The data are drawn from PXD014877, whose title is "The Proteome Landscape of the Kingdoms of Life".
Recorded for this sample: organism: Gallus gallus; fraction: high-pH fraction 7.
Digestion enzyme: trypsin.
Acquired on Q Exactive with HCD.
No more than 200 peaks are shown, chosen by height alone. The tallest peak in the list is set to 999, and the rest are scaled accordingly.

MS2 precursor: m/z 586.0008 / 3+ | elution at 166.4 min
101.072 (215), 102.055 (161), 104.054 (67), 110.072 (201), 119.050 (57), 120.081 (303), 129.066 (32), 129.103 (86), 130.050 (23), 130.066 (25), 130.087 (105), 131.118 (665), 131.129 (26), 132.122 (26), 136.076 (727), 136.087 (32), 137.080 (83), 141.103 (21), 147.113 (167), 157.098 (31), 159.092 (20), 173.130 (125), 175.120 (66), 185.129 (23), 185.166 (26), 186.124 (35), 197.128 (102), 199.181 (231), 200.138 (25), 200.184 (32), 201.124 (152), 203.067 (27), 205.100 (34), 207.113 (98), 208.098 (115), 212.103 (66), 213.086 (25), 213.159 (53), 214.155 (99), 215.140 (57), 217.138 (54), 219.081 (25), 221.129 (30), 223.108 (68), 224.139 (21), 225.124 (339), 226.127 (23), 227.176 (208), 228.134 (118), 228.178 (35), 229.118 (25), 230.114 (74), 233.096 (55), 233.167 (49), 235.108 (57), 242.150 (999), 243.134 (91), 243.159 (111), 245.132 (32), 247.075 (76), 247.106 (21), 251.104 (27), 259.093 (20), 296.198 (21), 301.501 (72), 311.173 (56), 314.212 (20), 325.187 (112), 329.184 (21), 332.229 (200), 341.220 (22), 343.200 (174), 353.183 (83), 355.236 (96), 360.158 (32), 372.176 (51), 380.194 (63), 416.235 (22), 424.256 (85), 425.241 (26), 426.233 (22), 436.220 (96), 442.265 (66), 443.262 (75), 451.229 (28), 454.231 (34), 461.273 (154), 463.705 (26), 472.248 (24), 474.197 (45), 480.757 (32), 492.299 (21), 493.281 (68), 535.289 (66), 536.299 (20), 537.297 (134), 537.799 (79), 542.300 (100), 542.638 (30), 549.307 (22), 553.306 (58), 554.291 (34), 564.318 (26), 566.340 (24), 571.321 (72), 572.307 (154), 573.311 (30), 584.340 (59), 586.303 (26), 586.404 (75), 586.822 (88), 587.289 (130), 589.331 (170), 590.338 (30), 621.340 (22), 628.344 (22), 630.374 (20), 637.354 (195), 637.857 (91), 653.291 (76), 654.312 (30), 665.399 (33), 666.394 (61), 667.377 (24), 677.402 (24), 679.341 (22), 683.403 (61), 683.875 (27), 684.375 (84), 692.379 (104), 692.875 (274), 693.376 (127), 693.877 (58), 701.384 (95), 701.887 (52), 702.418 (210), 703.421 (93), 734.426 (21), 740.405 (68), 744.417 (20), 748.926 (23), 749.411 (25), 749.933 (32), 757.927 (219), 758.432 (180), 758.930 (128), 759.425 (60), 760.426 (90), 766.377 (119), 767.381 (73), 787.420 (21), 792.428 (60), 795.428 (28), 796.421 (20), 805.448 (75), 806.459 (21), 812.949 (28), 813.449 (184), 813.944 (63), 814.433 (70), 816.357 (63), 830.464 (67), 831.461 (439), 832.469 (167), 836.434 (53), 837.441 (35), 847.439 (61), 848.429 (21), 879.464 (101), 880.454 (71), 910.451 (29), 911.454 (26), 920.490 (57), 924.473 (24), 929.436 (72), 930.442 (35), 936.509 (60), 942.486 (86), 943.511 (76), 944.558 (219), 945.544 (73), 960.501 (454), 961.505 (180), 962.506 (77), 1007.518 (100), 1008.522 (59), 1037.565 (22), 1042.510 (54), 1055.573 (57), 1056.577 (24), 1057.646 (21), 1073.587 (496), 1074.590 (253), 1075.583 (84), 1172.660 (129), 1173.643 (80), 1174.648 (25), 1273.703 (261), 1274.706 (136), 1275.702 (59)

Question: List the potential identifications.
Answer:
1. LQLQTVLEELQEK[Carbamidomethyl]K, probability 0.90

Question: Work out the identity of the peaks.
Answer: 101.072 (Q immonium), 102.055 (E immonium), 129.103 (y(1)-H2O), 130.087 (y(1)-NH3), 147.113 (y(1)), 173.130 (int. TV-CO), 185.166 (int. VL-CO), 201.124 (int. TV), 212.103 (int. QT-H2O), 213.159 (int. VL), 214.155 (a(2)), 215.140 (int. LE-CO), 224.139 (b(2)-H2O), 225.124 (b(2)-NH3), 226.127 (b(2)-NH3 13C), 230.114 (int. QT), 242.150 (b(2)), 243.134 (int. LE), 259.093 (int. EE), 311.173 (int. QTV-H2O), 329.184 (int. QTV), 332.229 (y(2)), 343.200 (y(5)-NH3(2+)), 355.236 (b(3)), 372.176 (int. LEE), 416.235 (y(6)(2+)), 442.265 (int. LQTV), 443.262 (y(3)-H2O), 461.273 (y(3)), 480.757 (y(7)(2+)), 537.297 (y(8)(2+)), 537.799 (y(8)(2+) 13C), 571.321 (y(4)-H2O), 572.307 (y(4)-NH3), 573.311 (y(4)-NH3 13C), 584.340 (b(5)), 589.331 (y(4)), 590.338 (y(4) 13C), 628.344 (y(10)-H2O(2+)), 637.354 (y(10)(2+)), 637.857 (y(10)(2+) 13C), 665.399 (b(6)-H2O), 692.379 (y(11)-H2O(2+)), 692.875 (y(11)-NH3(2+)), 693.376 (y(11)-NH3(2+) 13C), 693.877 (y(11)-NH3(2+) 13C2), 701.384 (y(11)(2+)), 701.887 (y(11)(2+) 13C), 702.418 (y(5)), 703.421 (y(5) 13C), 748.926 (y(12)-H2O(2+)), 749.411 (y(12)-NH3(2+)), 757.927 (y(12)(2+)), 758.432 (y(12)(2+) 13C), 758.930 (y(12)(2+) 13C2), 759.425 (y(12)(2+) 13C3), 805.448 (b(13)(2+)), 812.949 (y(13)-H2O(2+)), 813.449 (y(6)-H2O), 814.433 (y(6)-NH3), 831.461 (y(6)), 832.469 (y(6) 13C), 942.486 (y(7)-H2O), 960.501 (y(7)), 961.505 (y(7) 13C), 962.506 (y(7) 13C2), 1055.573 (y(8)-H2O), 1056.577 (y(8)-H2O 13C), 1073.587 (y(8)), 1074.590 (y(8) 13C), 1172.660 (y(9)), 1273.703 (y(10)), 1274.706 (y(10) 13C), 1275.702 (y(10) 13C2)

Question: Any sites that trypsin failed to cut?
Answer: Count: 0.